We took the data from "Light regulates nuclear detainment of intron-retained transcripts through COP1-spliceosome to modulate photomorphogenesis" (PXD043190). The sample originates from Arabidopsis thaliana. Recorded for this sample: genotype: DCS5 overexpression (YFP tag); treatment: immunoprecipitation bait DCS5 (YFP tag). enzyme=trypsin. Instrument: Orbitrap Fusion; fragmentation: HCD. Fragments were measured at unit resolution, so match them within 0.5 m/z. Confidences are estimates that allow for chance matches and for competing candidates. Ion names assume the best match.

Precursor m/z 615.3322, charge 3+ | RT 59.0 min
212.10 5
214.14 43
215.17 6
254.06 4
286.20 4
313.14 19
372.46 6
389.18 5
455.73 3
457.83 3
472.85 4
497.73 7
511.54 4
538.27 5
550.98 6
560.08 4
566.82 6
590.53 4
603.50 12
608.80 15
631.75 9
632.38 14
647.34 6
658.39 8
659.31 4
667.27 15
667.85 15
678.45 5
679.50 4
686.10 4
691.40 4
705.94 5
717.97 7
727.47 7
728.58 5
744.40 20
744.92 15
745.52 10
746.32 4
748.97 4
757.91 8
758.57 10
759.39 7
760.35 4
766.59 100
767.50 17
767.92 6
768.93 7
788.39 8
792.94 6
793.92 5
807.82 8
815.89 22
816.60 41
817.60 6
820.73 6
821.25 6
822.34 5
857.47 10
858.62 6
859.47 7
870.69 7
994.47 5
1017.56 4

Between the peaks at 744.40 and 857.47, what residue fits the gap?
The gap amounts to 113.07; the matching residue is leucine or isoleucine (L/I) at residue mass 113.08.

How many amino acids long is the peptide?
The peptide has 17 residues.

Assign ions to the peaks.
m/z 214.14: b2
m/z 313.14: b3
m/z 497.73: y8 2+
m/z 550.98: b11 2+
m/z 603.50: y10 2+
m/z 631.75: y11 2+
m/z 647.34: y5
m/z 658.39: y12-H2O 2+
m/z 667.27: y12 2+
m/z 717.97: y13 2+
m/z 744.40: y6
m/z 766.59: y14 2+
m/z 815.89: y15 2+
m/z 857.47: y7
m/z 858.62: y7 M+1
m/z 994.47: y8

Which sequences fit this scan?
NVVPTAGPNHLPMILDR (99%)

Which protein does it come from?
Probable pectin methyltransferase QUA2 (QUA2, Q9C9Q8), residues 560 to 576 (other genes whose proteins hold it: 2).

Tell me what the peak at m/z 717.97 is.
Peak m/z 717.97 -> y13 2+: the last 13 residues (TAGPNHLPMILDR), charge 2+.